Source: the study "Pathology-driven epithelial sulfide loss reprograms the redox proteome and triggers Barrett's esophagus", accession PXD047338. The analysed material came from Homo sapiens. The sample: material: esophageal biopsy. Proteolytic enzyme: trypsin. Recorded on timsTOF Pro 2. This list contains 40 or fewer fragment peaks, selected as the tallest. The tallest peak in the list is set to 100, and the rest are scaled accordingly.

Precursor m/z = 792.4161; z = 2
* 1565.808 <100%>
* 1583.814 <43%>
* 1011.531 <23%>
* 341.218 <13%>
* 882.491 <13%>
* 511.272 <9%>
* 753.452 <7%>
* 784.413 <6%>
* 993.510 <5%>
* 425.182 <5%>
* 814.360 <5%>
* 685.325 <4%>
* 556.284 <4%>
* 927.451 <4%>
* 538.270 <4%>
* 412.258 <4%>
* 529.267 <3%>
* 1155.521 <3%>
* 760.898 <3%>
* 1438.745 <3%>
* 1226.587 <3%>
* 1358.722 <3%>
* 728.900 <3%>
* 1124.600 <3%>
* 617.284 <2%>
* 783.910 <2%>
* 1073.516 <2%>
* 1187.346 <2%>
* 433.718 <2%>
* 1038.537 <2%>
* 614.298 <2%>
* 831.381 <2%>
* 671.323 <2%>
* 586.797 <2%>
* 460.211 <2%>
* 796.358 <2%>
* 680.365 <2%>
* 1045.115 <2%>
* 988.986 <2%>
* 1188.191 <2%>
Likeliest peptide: QPFSIEEIEVAPPK
ID confidence: 0.99
Molecular formula: C73H114N16O23 | Calculated monoisotopic mass: 1582.8243 Da | Precursor error: -4.2 ppm | From protein: All-trans-retinol dehydrogenase [NAD(+)] ADH7 (ADH7, P40394) | Organism: Homo sapiens
Fragment annotation: {"y9": 1011.531, "y3": 341.218, "y8": 882.491, "y7": 753.452, "y9-H2O": 993.510, "b7-NH3": 814.360, "b6-NH3": 685.325, "b5-NH3": 556.284, "b8-NH3": 927.451, "y4": 412.258, "y13-NH3": 1438.745, "b11-NH3": 1226.587, "y12": 1358.722, "y10": 1124.600, "prec-NH3++": 783.910, "b9": 1073.516, "b7": 831.381, "b4": 460.211}